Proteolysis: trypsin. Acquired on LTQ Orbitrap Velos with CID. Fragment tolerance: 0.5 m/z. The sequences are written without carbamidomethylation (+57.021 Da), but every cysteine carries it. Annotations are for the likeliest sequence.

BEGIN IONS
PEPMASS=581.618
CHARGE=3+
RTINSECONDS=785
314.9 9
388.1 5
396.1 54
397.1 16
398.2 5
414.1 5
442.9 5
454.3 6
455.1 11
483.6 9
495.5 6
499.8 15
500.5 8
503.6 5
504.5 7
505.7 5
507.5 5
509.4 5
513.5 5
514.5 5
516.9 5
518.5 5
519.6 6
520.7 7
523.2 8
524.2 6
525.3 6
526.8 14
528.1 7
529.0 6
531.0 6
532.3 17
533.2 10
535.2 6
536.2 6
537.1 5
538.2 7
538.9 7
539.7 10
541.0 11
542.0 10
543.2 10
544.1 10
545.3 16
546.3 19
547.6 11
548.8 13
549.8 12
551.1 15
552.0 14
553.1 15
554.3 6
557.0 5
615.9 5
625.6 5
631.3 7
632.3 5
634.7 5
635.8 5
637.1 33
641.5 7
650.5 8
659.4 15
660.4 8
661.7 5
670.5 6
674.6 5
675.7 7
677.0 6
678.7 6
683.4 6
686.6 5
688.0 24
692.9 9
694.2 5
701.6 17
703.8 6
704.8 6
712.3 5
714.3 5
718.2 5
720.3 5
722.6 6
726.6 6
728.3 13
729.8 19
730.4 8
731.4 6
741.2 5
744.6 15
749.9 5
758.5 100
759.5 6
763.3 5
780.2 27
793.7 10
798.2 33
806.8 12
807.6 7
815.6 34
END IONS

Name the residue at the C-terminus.
Arginine (R).

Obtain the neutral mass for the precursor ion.
By the relation M = (m/z − 1.00728) × 3, M is 1741.832 Da.

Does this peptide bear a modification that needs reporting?
No reportable modification.

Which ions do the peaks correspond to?
728.3 (y7), 637.1 (y12²⁺), 701.6 (y13²⁺ +E), 729.8 (y14²⁺ +G), 758.5 (y15²⁺ +G), 815.6 (y16²⁺ +N)

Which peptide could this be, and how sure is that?
INGGECNGGRPAAVQSR, 0.99

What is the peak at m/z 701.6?
The peak at m/z 701.6 is the ion y13²⁺, which here means the last 13 residues (ECNGGRPAAVQSR), charge 2+.

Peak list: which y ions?
y7, y12, y13, y14, y15 and y16.